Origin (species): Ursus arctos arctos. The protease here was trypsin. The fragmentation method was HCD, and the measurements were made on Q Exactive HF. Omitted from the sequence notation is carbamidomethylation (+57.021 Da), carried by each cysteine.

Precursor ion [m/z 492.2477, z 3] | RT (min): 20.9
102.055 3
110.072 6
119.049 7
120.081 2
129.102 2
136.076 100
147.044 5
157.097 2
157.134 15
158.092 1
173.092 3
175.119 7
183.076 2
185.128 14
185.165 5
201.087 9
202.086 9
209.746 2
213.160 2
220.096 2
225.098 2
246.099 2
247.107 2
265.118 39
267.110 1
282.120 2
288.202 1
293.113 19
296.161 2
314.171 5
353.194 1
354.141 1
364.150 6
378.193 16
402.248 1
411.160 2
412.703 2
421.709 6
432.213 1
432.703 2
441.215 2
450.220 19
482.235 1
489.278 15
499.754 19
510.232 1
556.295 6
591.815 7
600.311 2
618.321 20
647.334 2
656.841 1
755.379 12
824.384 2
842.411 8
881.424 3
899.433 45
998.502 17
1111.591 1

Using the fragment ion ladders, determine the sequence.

Precursor m/z 492.2477, charge 3+, neutral mass 1473.721 Da.

y series, read from the C-terminus, beginning at water plus a proton (19.018):
y1 175.119: +156.101 = R
y2 288.202: +113.083 = L/I
y3 402.248: +114.046 = N
y4 489.278: +87.030 = S
y5 618.321: +129.043 = E
y6 755.379: +137.058 = H
y7 842.411: +87.032 = S
y8 899.433: +57.022 = G
y9 998.502: +99.069 = V
y10 1111.591: +113.089 = L/I
MH+ exceeds the last y ion by 363.14, corresponding to a gap of unknown composition

b ladder, read from the N-terminal end, beginning with a proton (1.007):
b2 293.113: +292.106 = a mass that would fit E + Y
b3 364.150: +71.037 = A

Sequence with mass gaps: {292.106}ALVGSHESNLR. L is written for L/I.

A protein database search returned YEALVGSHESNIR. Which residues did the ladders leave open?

- YE: calculated 292.106, observed 292.106
Whole peptide: calculated 1473.721 Da, measured 1473.721.

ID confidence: very strong, 99%
Annotated peaks: 175.119 [y1]; 288.202 [y2]; 402.248 [y3]; 489.278 [y4]; 618.321 [y5]; 755.379 [y6]; 378.193 [y6++]; 842.411 [y7]; 421.709 [y7++]; 899.433 [y8]; 450.220 [y8++]; 998.502 [y9]; 499.754 [y9++]; 1111.591 [y10]; 556.295 [y10++]; 591.815 [y11++]; 293.113 [b2]; 364.150 [b3]; 158.092 [y1-NH3]; 600.311 [y5-H2O]; 412.703 [y7-H2O++]; 881.424 [y8-H2O]; 441.215 [y8-H2O++]; 647.334 [y12-H2O++]; 265.118 [a2]; 129.102 [int(VG-CO)]; 157.097 [int(VG)]; 157.134 [int(AL-CO)]; 173.092 [int(EA-CO)]; 183.076 [int(EA-H2O)]; 185.128 [int(AL)]; 185.165 [int(LV-CO)]; 201.087 [int(EA)]; 213.160 [int(LV)]; 225.098 [int(SH)]; 267.110 [int(HE)]; 282.120 [int(GSH)]; 296.161 [int(EAL-H2O)]; 314.171 [int(EAL)]; 354.141 [int(SHE)]; 411.160 [int(GSHE)]; 102.055 [immonium E]; 110.072 [immonium H]; 136.076 [immonium Y]